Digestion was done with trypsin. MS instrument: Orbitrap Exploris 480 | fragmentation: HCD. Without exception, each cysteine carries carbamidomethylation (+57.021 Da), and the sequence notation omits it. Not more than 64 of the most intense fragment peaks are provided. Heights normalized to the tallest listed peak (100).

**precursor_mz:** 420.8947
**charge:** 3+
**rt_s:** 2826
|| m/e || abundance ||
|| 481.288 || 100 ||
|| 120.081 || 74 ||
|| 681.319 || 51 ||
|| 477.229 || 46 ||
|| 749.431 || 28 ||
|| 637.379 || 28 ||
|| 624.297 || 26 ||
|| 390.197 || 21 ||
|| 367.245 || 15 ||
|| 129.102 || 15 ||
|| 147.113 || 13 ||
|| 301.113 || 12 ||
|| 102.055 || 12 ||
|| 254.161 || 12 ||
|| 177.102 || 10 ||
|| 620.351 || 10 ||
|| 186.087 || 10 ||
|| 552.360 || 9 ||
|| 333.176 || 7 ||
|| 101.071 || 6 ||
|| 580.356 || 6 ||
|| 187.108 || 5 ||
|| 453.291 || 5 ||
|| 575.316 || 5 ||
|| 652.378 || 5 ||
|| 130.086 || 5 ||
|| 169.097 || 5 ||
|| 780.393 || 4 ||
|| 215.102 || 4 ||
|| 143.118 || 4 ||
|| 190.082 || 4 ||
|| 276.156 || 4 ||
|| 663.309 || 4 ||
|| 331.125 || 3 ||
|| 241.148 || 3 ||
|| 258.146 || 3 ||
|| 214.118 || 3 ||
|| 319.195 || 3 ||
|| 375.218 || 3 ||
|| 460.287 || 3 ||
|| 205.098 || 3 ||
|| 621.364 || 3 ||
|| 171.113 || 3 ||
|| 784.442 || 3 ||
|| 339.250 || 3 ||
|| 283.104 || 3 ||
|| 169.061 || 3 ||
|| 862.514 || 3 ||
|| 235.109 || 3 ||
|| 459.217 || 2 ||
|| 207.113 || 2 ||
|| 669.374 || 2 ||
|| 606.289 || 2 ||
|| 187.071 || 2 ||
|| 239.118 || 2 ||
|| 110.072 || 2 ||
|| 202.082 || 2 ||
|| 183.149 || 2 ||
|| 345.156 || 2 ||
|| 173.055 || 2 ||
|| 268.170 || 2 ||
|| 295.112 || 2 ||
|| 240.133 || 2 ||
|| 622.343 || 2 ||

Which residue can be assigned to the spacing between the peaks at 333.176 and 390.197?
Spacing 57.021 -> glycine (G), residue mass 57.021.

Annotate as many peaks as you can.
{"147.113": "y1 +K", "276.156": "y2 +E", "333.176": "y3 +G", "390.197": "y4 +G", "477.229": "y5 +S", "239.118": "y5++", "624.297": "y6 +F", "681.319": "y7 +G", "780.393": "y8 +V", "254.161": "b2 +RP", "367.245": "b3 +L", "481.288": "b4 +N", "241.148": "b4++", "580.356": "b5 +V", "637.379": "b6 +G", "319.195": "b6++", "784.442": "b7 +F", "129.102": "y1-H2O", "130.086": "y1-NH3", "258.146": "y2-H2O", "459.217": "y5-H2O", "606.289": "y6-H2O", "663.309": "y7-H2O", "620.351": "b6-NH3", "339.250": "a3", "453.291": "a4", "552.360": "a5", "169.061": "internal GE-H2O", "177.102": "internal GF-CO", "187.071": "internal GE", "202.082": "internal SGG", "205.098": "internal GF", "207.113": "internal FS-CO", "214.118": "internal NV", "235.109": "internal FS", "331.125": "internal SGGE", "102.055": "imm E", "120.081": "imm F"}

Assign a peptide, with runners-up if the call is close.
RPLNVGFSGGEK, high

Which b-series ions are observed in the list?
b2, b3, b4, b5, b6 and b7.

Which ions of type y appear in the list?
y1, y2, y3, y4, y5, y6, y7 and y8.

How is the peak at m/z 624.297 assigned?
The signal at m/z 624.297 corresponds to y6, namely the last 6 residues (FSGGEK), charge 1+.